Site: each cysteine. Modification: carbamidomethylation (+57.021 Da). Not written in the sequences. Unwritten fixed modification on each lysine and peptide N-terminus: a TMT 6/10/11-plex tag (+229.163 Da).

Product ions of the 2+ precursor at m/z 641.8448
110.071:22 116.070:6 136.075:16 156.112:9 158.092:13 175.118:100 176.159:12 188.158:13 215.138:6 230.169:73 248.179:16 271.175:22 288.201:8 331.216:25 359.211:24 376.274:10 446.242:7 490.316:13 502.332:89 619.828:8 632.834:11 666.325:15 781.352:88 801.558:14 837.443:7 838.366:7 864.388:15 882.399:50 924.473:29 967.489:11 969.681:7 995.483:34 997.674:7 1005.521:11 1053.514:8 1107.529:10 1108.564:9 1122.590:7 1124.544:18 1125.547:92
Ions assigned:
y1	175.118
y2	288.201
y4	502.332
y7	837.443
y8	924.473
b1	359.211
b2	446.242
b4	666.325
b5	781.352
b6	882.399
b7	995.483
b8	1108.564
y1-NH3	158.092
y2-NH3	271.175
b6-H2O	864.388
a1	331.216
a7	967.489
precursor-H2O^2	632.834
internal TL	215.138
immonium Y	136.075
cleaved tag	230.169
Top hit: ESGYDTLIR
Assignment confidence: secure, 99%
Precursor mass error: -1.3 ppm | Matched intensity: 69% | Cleavages seen: 7 of 8 | Source protein: Receptor expression-enhancing protein (NEMVEDRAFT_v1g107629, A7S7K3) | Protein's organism: Nematostella vectensis | Measured neutral mass: 1281.675 Da | Order taken from the database: G3-Y4

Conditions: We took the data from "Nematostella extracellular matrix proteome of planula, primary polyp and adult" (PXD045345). The sample originates from Nematostella vectensis. Conditions of this sample: material: decellularized mesoglea (extracellular matrix). Protein digestion was performed with trypsin. Mass spectrometer used: Q Exactive.